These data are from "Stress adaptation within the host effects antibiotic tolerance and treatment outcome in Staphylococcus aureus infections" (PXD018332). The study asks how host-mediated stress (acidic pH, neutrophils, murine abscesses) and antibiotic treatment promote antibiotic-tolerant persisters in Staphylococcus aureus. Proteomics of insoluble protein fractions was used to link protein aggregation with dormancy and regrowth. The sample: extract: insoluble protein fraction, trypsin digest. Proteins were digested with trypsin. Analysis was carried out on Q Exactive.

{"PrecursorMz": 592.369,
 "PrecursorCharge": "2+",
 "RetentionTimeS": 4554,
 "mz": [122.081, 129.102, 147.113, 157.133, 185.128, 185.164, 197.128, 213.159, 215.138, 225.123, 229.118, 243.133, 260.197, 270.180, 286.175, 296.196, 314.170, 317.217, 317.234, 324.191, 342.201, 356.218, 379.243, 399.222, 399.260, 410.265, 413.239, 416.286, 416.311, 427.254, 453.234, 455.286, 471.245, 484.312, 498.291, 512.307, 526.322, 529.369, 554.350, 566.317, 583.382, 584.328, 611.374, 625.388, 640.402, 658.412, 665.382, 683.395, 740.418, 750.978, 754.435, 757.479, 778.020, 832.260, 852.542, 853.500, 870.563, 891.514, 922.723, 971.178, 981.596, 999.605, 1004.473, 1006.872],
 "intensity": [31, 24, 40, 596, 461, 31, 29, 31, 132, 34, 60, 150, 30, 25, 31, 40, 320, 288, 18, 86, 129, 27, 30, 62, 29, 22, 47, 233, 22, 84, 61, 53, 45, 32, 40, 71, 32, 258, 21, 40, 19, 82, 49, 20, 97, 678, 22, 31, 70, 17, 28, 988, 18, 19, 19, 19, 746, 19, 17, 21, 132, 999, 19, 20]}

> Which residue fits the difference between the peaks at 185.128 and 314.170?
A gap of 129.042 fits glutamate (E), residue mass 129.043.

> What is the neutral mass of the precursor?
With 1.00728 as the proton mass, (m/z − 1.00728) × 2 = 1182.723 Da.

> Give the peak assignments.
147.11  y1 +K
260.20  y2 +L
317.22  y3 +G
416.29  y4 +V
529.37  y5 +L
658.41  y6 +E
757.48  y7 +V
379.24  y7^2+
870.56  y8 +L
999.61  y9 +E
185.13  b2 +AL
314.17  b3 +E
427.25  b4 +L
526.32  b5 +V
129.10  y1-H2O
399.26  y4-NH3
640.40  y6-H2O
981.60  y9-H2O
157.13  a2
286.18  a3
185.16  internal LV-CO
213.16  internal LV
215.14  internal LE-CO
225.12  internal LE-H2O
229.12  internal VE
243.13  internal LE
270.18  internal LVG
324.19  internal ELV-H2O
342.20  internal ELV
356.22  internal LEL
399.22  internal ELVG
455.29  internal LELV
471.25  internal ELVE

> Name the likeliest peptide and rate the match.
ALELVELVGLK
Probability correct: 99%